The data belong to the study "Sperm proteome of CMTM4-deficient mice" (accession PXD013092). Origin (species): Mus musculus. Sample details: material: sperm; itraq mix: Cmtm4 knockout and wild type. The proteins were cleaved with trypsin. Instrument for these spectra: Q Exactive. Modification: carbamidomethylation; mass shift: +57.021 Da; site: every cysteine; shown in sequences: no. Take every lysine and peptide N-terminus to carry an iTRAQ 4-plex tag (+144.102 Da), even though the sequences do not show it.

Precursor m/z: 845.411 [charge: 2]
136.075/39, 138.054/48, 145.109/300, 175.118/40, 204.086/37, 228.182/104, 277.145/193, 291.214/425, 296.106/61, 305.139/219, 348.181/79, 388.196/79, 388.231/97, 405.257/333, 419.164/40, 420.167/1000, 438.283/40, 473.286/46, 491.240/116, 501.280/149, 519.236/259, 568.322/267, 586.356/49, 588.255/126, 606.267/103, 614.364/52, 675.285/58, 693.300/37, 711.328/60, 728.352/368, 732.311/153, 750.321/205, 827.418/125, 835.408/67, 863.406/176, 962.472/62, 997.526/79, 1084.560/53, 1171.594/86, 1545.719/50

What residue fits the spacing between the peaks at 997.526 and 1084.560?
The step is 87.034; serine (S) has residue mass 87.032 and matches it.

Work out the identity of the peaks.
y1 +K at 291.214, y2 +N at 405.257, y3 +Y at 568.322, y4 +C at 728.352, y5 +V at 827.418, y7 +GL at 997.526, y8 +S at 1084.560, y9 +S at 1171.594, b1 +C at 305.139, b2 +D at 420.167, b3 +V at 519.236, b4 +S at 606.267, b5 +S at 693.300, b6 +G at 750.321, b7 +L at 863.406, b8 +V at 962.472, y2-NH3 at 388.231, y4-NH3 at 711.328, b4-H2O at 588.255, b5-H2O at 675.285, b6-H2O at 732.311, a1 at 277.145, a3 at 491.240, a7 at 835.408, imm(Y) at 136.075, intact tag at 145.109

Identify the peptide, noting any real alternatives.
CDVSSGLVCYNK
Confidence: 99%
Other possibilities: none close

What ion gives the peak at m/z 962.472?
That peak, m/z 962.472, is b8: the first 8 residues (CDVSSGLV), charge 1+.